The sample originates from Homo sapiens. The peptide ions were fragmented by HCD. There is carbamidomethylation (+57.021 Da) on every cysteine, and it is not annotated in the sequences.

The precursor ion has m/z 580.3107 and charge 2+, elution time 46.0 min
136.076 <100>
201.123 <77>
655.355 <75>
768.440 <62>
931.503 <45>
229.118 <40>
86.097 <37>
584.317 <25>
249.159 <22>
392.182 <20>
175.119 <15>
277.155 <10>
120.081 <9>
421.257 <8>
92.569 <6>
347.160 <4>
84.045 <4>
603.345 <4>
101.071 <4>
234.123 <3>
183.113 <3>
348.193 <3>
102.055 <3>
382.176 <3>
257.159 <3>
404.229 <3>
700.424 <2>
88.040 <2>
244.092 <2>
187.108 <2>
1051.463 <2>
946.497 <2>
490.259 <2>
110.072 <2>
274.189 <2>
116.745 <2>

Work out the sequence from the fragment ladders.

A neutral mass of 1158.607 Da follows from the precursor at m/z 580.3107 with charge 2+.

y ions: C-terminus first, starting mass water plus a proton (19.018):
y1 175.119: +156.101 = R
y2 274.189: +99.070 = V
y3 421.257: +147.068 = F
y4 584.317: +163.060 = Y
y5 655.355: +71.038 = A
y6 768.440: +113.085 = L/I
y7 931.503: +163.063 = Y
From the last y ion up to MH+: 228.11 = tentatively D + L/I, or E + V, or M + P, order unknown

Start at 1.007 (a proton) and follow the b series from the N-terminus:
b2 229.118: +228.111 = tentatively D + L/I, or E + V, or M + P, order unknown
b3 392.182: +163.064 = Y

Combined: <gap 228.111>YLAYFVR. These steps give only the mass of each gap. I and L are not distinguished.

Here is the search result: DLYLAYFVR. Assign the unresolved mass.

228.111 = DL (calculated 228.111)
Total: 1158.607 Da calculated, 1158.607 Da from the precursor.

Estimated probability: 0.99
Interpreted peaks: 86.097 is Imm-L/I, 88.040 is a1, 120.081 is Imm-F, 136.076 is Imm-Y, 175.119 is y1, 201.123 is a2, 229.118 is b2, 249.159 is int(LY-CO), 257.159 is y2-NH3, 274.189 is y2, 277.155 is int(LY), 348.193 is int(YLA), 382.176 is int(AYF), 392.182 is b3, 404.229 is y3-NH3, 421.257 is y3, 584.317 is y4, 655.355 is y5, 768.440 is y6, 931.503 is y7